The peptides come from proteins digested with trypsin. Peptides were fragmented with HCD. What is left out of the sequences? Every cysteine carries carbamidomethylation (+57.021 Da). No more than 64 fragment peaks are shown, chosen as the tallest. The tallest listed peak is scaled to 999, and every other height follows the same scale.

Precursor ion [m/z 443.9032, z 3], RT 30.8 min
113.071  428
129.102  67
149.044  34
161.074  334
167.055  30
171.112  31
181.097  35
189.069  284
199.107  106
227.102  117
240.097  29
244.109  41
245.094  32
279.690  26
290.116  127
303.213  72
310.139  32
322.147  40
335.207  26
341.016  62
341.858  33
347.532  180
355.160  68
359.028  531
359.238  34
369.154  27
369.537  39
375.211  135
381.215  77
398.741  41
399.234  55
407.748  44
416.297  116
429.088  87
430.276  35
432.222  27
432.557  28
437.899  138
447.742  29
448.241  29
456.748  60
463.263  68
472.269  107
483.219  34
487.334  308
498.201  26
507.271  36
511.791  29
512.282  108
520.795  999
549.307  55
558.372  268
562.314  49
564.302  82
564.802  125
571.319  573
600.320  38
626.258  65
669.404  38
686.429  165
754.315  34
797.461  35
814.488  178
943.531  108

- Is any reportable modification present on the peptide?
  No modification to report.

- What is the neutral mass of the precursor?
  Taking the proton mass 1.00728 off the m/z and then multiplying by 3 gives 1328.688 Da.

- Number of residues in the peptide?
  Length: 12 residues.

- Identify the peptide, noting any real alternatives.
  GMTPEQQAAIRK
Estimated probability: 99%

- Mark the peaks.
  520.795 is y9++ | 571.319 is y10++ | 161.074 is a2+ | 487.334 is y4+ | 189.069 is b2+ | 558.372 is y5+ | 347.532 is y9+++ | 814.488 is y7+ | 686.429 is y6+ | 437.899 is precursor-H2O+++ | 290.116 is b3+ | 227.102 is internal PE | 416.297 is y3+ | 512.282 is y9-NH3++ | 943.531 is y8+ | 472.269 is y8++ | 199.107 is internal TP | 381.215 is y10+++ | 303.213 is y2+ | 463.263 is y8-H2O++ | 355.160 is internal PEQ | 129.102 is y1-H2O+ | 626.258 is b6-H2O+ | 399.234 is y7-NH3++ | 562.314 is y10-H2O++ | 407.748 is y7++ | 669.404 is y6-NH3+ | 181.097 is internal TP-H2O | 797.461 is y7-NH3+ | 754.315 is b7-H2O+ | 483.219 is internal PEQQ | 171.112 is internal TP-CO | 511.791 is y9-H2O++ | 369.154 is b4-H2O+ | 498.201 is b5-H2O+ | 335.207 is y6-NH3++ | 279.690 is y5++